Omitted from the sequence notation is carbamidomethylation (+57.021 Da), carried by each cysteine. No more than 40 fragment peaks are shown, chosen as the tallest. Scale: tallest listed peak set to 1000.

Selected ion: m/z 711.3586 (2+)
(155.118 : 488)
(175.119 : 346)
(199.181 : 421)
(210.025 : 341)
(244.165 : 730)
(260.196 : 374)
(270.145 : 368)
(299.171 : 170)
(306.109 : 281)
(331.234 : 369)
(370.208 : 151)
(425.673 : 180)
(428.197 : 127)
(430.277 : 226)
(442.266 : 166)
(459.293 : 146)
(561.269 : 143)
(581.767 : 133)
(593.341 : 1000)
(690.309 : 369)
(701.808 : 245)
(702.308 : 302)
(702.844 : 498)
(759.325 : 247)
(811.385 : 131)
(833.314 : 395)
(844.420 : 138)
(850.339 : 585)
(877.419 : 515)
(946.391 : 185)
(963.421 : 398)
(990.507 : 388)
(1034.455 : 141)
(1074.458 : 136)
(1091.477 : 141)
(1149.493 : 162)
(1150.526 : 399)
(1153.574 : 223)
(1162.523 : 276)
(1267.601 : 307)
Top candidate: (+26.02)-KDGSFECIQAIK (highly likely, 90%)
Matched intensity: 51% | Backbone bonds with an ion: 8 of 11 | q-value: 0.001 | Measured neutral mass: 1420.703 Da | Order not fixed by the main ion series: G3-F5, I11-K12
Assignments: {"260.196": "y2", "331.234": "y3", "459.293": "y4", "1267.601": "y11", "155.118": "b1", "270.145": "b2", "561.269": "b5", "690.309": "b6", "850.339": "b7", "425.673": "b7++", "963.421": "b8", "1091.477": "b9", "1162.523": "b10", "581.767": "b10++", "442.266": "y4-NH3", "844.420": "y7-NH3", "990.507": "y8-H2O", "833.314": "b7-NH3", "946.391": "b8-NH3", "1074.458": "b9-NH3", "299.171": "a3", "702.844": "parent-NH3++"}

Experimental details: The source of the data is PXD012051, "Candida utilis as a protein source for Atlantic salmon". Species of origin: Salmo salar. The sample: material: blood plasma. enzyme=trypsin. Mass spectrometer: Q Exactive.